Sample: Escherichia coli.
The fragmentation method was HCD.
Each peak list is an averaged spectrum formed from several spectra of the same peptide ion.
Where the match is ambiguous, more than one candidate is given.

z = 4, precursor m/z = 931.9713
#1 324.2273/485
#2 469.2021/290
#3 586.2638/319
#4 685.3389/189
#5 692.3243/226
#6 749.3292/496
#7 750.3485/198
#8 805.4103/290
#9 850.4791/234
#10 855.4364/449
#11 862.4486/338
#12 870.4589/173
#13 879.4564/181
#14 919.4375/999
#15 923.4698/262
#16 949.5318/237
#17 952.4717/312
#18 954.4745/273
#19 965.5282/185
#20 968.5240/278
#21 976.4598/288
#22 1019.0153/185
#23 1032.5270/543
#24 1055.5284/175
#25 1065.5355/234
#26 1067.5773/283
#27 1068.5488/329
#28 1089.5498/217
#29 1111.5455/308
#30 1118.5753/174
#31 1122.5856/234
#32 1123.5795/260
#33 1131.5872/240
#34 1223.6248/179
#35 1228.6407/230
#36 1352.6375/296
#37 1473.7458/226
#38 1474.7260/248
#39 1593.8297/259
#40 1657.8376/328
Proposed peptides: {"ALMMSTNNILSPAN(deam)GEPIIVPSQDVVLGLYYM(ox)TR": 0.90}
PTMs: deamidation on N14 and oxidation on M32
Theoretical neutral mass: 3723.8562 Da
Intensity explained: 48%
From protein: DNA-directed RNA polymerase subunit beta' (rpoC, P0A8T7)
Location: 482-515
Taxon: Escherichia coli
Labelled peaks: 586.2638 y4, 919.4375 y7, 1032.5270 y8, 1131.5872 y9, 1473.7458 y12, 1657.8376 y14, 749.3292 b7, 976.4598 b9, 1089.5498 b10, 685.3389 y5-CH4SO, 855.4364 y7-CH4SO, 968.5240 y8-CH4SO, 1593.8297 y14-CH4SO, 324.2273 internal PII, 1474.7260 y12 iso1